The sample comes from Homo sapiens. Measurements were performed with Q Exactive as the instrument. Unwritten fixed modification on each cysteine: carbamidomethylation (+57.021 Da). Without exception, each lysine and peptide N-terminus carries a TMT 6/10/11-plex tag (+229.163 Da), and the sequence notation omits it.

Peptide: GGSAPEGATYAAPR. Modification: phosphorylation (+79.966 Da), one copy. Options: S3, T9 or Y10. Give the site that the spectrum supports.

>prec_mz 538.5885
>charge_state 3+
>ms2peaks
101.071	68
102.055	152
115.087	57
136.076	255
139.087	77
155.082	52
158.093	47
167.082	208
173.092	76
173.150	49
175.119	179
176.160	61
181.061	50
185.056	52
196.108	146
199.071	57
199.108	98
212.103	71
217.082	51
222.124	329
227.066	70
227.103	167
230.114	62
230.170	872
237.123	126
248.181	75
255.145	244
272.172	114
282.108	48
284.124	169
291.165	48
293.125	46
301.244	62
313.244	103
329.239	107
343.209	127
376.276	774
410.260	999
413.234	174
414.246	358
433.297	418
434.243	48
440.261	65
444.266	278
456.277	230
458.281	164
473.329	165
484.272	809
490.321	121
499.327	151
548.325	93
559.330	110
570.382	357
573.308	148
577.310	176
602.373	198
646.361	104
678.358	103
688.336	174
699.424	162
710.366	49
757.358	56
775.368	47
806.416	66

A modification at S3 accounts for y6 at 678.358 and y8 at 806.416, whereas one at T9 does not. Placement on S3 fits y5 at 577.310, y6 at 678.358 and y8 at 806.416; placement on Y10 does not. The site is S3, that is, GGS(ph)APEGATYAAPR.

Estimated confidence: 0.99
Matched peaks:
intact tag	230.170
b4-H3PO4	484.272
y4	414.246
immonium Y	136.076
y2-NH3	255.145
y1	175.119
y5	577.310
b3-H3PO4	413.234
internal PEG	284.124
immonium E	102.055
y3	343.209
y2	272.172
y6	678.358
internal GAT-H2O	212.103
y8	806.416
internal GAT	230.114
b6-H3PO4	710.366
y1-NH3	158.093